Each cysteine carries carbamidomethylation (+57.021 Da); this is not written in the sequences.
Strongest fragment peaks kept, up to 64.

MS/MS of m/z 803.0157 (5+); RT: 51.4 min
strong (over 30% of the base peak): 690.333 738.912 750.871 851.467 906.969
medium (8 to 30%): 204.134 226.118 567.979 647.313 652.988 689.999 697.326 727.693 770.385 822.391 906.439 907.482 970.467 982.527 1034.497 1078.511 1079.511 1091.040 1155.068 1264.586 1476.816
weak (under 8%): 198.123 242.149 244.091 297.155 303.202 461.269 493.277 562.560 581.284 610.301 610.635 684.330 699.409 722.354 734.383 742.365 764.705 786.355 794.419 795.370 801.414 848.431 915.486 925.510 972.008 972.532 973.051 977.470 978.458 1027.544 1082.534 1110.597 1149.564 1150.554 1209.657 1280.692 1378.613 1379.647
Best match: GPDEDLSHRNKEPPAPAQQLQPQPVAVQGPEPARVEK picked at isotope +1
Confidence: 90%
PTMs: none
Chemical formula: C173H277N53O57
Fragment matches: 198.12 = internal QP-CO, 226.12 = internal QP, 242.15 = internal QL, 297.16 = internal PAQ, 493.28 = internal PQPVA, 567.98 = y16+++, 647.31 = b18+++, 690.00 = b19+++, 690.33 = b19+++ isotope, 699.41 = y6, 727.69 = b20+++, 738.91 = y14++, 770.39 = b21+++, 794.42 = y15-NH3++, 822.39 = b15++, 851.47 = y16++, 906.44 = b17++, 915.49 = y17++, 925.51 = y8, 970.47 = b18++, 982.53 = y9, 1027.54 = y19-NH3++, 1034.50 = b19++, 1082.53 = b20-NH3++, 1091.04 = b20++, 1110.60 = y10, 1155.07 = b21++, 1209.66 = y11, 1280.69 = y12, 1476.82 = y14

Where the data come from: The sample was taken from Homo sapiens. Sample conditions: strain: NB4; material: cells; medium: RPMI-1640; method: label-free nanoLC-MS/MS, Q Exactive, Top10 HCD. The data were collected using HCD fragmentation.